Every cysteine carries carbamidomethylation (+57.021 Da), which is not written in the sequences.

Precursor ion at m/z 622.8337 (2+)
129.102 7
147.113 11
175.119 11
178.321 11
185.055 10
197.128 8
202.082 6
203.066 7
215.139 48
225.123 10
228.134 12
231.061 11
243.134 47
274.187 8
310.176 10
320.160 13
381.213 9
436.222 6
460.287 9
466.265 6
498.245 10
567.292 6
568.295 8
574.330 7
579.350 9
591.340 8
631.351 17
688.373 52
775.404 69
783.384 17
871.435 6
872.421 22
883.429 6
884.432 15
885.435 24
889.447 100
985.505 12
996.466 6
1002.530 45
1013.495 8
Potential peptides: {"ELLNSGGNSVVR": "99%"}
Mass error: +0.6 ppm; Intensity explained: 66%; Cleavages seen: 9 of 11; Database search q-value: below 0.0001
Assignments:
129.102 7 unknown
147.113 11 unknown
175.119 11 y1
178.321 11 unknown
185.055 10 unknown
197.128 8 unknown
202.082 6 internal NS
203.066 7 unknown
215.139 48 a2
225.123 10 b2-H2O
228.134 12 internal LN
231.061 11 unknown
243.134 47 b2
274.187 8 y2
310.176 10 unknown
320.160 13 unknown
381.213 9 unknown
436.222 6 y9-H2O^2
460.287 9 y4
466.265 6 unknown
498.245 10 unknown
567.292 6 unknown
568.295 8 unknown
574.330 7 y5
579.350 9 unknown
591.340 8 unknown
631.351 17 y6
688.373 52 y7
775.404 69 y8
783.384 17 unknown
871.435 6 y9-H2O
872.421 22 unknown
883.429 6 unknown
884.432 15 unknown
885.435 24 unknown
889.447 100 y9
985.505 12 y10-NH3
996.466 6 unknown
1002.530 45 y10
1013.495 8 unknown

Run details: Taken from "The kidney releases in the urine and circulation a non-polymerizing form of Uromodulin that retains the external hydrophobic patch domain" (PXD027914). The sample: organism: Homo sapiens; method: Orbitrap Fusion Lumos, trypsin digest, EThcD. Protein digestion was performed with trypsin. The experiment used HCD for fragmentation.